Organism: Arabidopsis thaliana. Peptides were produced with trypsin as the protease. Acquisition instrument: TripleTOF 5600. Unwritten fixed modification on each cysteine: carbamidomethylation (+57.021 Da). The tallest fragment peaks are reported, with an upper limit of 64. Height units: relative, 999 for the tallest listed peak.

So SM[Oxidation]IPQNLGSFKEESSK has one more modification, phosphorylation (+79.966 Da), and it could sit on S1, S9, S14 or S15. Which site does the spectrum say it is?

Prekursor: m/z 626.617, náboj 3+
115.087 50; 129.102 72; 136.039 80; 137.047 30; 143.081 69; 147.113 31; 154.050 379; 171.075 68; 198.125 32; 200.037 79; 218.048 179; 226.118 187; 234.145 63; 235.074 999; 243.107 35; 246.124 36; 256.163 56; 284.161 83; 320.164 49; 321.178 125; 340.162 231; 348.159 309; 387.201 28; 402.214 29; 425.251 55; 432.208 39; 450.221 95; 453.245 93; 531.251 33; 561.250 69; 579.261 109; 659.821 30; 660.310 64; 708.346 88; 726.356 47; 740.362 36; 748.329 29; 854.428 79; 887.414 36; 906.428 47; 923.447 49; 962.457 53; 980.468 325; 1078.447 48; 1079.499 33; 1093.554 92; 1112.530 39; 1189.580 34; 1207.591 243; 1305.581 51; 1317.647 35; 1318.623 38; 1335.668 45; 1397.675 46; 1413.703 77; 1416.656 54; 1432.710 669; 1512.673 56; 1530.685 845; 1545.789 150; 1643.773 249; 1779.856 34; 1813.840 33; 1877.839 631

Checked against y3 at 321.178, y4 at 450.221 and y5 at 579.261: S9 fits, no fit for S14. y3 at 321.178, y4 at 450.221 and y5 at 579.261 can be matched with the modification on S9, but not with it on S15. Modification at S9 explains b2 at 235.074, b3 at 348.159 and y13 at 1530.685; modification at S1 does not. Site = S9; peptide = SM[Oxidation]IPQNLGS[Phospho]FKEESSK.

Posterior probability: 99%
Assigned peaks: y1-H2O = 129.10, y1 = 147.11, b2-CH4SO = 171.08, internal PQ-CO = 198.13, internal PQ = 226.12, y2 = 234.15, b2 = 235.07, internal QN = 243.11, b3-CH4SO = 284.16, a3 = 320.16, y3 = 321.18, internal PQN = 340.16, b3 = 348.16, y4-H2O = 432.21, y4 = 450.22, internal IPQN = 453.25, y5-H2O = 561.25, y5 = 579.26, y7 = 854.43, y8-H3PO4 = 923.45, y9-H3PO4 = 980.47, y9 = 1078.45, y10-H3PO4 = 1093.55, y11-H3PO4 = 1207.59, y11 = 1305.58, y12-H3PO4 = 1335.67, y13-H3PO4 = 1432.71, y13-H2O = 1512.67, y13 = 1530.69, y14-H3PO4 = 1545.79, y14 = 1643.77, prec = 1877.84